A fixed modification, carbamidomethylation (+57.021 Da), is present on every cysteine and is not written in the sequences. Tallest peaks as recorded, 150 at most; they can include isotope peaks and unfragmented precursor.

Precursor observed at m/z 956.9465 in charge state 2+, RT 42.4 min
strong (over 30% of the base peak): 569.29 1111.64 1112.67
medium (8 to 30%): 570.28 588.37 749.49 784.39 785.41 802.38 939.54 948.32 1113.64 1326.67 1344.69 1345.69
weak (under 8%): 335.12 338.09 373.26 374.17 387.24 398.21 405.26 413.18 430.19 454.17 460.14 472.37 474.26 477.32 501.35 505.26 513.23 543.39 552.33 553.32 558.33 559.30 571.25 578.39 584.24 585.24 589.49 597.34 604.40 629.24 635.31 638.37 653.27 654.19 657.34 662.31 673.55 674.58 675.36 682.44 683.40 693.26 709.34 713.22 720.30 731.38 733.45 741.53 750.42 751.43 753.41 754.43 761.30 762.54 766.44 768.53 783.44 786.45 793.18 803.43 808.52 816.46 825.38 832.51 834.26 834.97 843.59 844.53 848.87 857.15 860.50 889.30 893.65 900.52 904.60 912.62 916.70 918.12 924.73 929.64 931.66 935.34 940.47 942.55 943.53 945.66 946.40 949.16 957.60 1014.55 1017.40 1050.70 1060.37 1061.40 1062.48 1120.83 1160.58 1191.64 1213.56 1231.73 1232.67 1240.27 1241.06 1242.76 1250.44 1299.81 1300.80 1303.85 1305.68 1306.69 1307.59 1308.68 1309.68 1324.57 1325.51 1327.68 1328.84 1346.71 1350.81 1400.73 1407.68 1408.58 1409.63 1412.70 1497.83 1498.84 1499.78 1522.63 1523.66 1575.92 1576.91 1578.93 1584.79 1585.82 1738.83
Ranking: {"EAQSPTGMPGGFAIPHCR": "confident"}
Calculated mass: 1911.8720 Da
Error: +3.4 ppm
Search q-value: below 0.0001
Protein: PTS lactose transporter subunit IIC (L860_08825, A0A9X5R0Q2)
Position in protein: 51-68
Species: Cutibacterium granulosum
Observed mass: 1911.878 Da
Ion assignments: 335.12 -> y2+; 569.29 -> y4+; 682.44 -> y5+; 753.41 -> y6+; 900.52 -> y7+; 1014.55 -> y9+; 1111.64 -> y10+; 1299.81 -> y12+; 1400.73 -> y13+; 1497.83 -> y14+; 749.49 -> y14++; 1584.79 -> y15+; 802.38 -> b8+; 1231.73 -> b13+; 1344.69 -> b14+; 1578.93 -> b16+; 1738.83 -> b17+; 552.33 -> y4-NH3+; 939.54 -> y8-H2O+; 398.21 -> b4-H2O+; 653.27 -> b7-H2O+; 784.39 -> b8-H2O+; 1326.67 -> b14-H2O+; 948.32 -> prec-H2O++; 553.32 -> y4-NH3+ M+1; 570.28 -> y4+ M+1; 683.40 -> y5+ M+1; 754.43 -> y6+ M+1; 803.43 -> b8+ M+1; 1112.67 -> y10+ M+1; 1232.67 -> b13+ M+1; 1300.80 -> y12+ M+1; 1345.69 -> b14+ M+1; 1498.84 -> y14+ M+1; 1585.82 -> y15+ M+1

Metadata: Source organism: Cutibacterium granulosum DSM 20700. Digestion was done with trypsin. Instrument: Orbitrap Fusion Lumos (fragmentation by CID). Fragment masses are of low resolution, good to about 0.5 m/z.